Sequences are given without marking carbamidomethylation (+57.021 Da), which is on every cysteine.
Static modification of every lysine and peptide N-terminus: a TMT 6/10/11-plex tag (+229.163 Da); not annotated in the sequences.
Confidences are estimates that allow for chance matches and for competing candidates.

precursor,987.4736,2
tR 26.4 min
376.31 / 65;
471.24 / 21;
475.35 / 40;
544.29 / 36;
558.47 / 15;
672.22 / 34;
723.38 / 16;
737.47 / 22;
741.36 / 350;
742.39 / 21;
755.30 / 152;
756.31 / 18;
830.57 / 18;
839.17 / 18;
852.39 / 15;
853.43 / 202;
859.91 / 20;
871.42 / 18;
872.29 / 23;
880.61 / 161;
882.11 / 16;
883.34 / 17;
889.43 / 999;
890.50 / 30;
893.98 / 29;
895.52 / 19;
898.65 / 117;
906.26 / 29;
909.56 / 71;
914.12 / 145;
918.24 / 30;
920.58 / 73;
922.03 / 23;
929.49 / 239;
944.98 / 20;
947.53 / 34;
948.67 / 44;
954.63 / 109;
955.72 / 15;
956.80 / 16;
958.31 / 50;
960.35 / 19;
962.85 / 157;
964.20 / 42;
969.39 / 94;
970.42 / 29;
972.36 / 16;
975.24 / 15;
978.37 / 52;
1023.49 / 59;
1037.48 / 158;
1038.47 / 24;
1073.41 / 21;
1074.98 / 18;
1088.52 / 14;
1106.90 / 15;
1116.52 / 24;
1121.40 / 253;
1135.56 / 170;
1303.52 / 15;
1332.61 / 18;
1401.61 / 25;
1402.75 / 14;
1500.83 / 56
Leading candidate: LGASNS(+79.97)PGQPNS(+79.97)VK (secure)
Calculated monoisotopic mass: 1972.9426 Da | Matched intensity: 33% | Bond coverage: 6 of 13 | Measured neutral mass: 1972.933 Da | Residues whose order the peaks leave open: L1-A3, S4-S6, P7-Q9, P10-N11
Peak assignments: 741.36 b6-H3PO4; 1121.40 b9; 853.43 y5; 1135.56 y8; 1037.48 y8-H3PO4; 376.31 y1; 1023.49 b9-H3PO4; 1500.83 b13-H3PO4; 978.37 prec-H2O^2; 475.35 y2; 544.29 y3-H3PO4; 1401.61 b12-H3PO4; 471.24 b3; 742.39 b6-H3PO4+i; 895.52 b8-H3PO4; 1332.61 b11; 1402.75 b12-H3PO4+i

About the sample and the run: The sample was taken from Homo sapiens. The sample: strain: HEK293T; material: cells; extract: phosphopeptide enrichment (Fe-NTA); fraction: 4. Peptides were produced with trypsin as the protease. MS instrument: Orbitrap Fusion Lumos | fragmentation: CID. Fragment tolerance: 0.5 m/z.